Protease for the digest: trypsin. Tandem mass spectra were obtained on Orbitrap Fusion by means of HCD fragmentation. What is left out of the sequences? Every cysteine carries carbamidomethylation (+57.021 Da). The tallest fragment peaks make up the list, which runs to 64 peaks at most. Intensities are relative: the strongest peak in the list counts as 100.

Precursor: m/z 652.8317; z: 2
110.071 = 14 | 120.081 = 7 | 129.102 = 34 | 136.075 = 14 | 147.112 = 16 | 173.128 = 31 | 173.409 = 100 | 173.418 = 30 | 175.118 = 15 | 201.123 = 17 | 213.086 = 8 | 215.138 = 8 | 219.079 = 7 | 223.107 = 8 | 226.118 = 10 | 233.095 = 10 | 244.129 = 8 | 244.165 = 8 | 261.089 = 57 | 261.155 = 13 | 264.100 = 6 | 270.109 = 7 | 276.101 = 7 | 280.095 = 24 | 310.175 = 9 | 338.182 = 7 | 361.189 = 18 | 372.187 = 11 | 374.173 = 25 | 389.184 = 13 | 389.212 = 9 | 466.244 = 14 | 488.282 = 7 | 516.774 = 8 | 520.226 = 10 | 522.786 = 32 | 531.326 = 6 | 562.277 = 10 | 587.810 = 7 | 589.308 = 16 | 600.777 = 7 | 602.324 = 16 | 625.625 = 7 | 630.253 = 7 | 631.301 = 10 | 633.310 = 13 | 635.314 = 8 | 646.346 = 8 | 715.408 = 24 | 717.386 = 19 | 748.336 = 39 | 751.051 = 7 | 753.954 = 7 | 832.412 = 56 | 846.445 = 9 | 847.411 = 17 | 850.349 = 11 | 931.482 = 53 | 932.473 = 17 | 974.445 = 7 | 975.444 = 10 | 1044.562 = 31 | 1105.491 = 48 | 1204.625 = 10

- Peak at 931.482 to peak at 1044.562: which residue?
  The spacing comes out at 113.080. That corresponds to leucine or isoleucine (L/I), residue mass 113.084.

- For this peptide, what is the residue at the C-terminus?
  Arginine (R).

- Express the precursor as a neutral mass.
  1303.649 Da [(m/z − 1.00728) × 2].

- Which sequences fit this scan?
  MEIVDADEKVR [secure]

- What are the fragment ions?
  175.118: y1
233.095: a2
261.089: b2
374.173: b3
466.244: y8²⁺
522.786: y9²⁺
531.326: y4
646.346: y5
717.386: y6
832.412: y7
931.482: y8
1044.562: y9

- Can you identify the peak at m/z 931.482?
  The identity of the m/z 931.482 peak is y8: the last 8 residues (VDADEKVR), charge 1+.

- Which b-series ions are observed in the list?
  b2 and b3.

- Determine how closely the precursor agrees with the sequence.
  A theoretical m/z of 652.8294 puts the error at +3.6 ppm.

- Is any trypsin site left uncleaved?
  Count: 1. Location: after K9.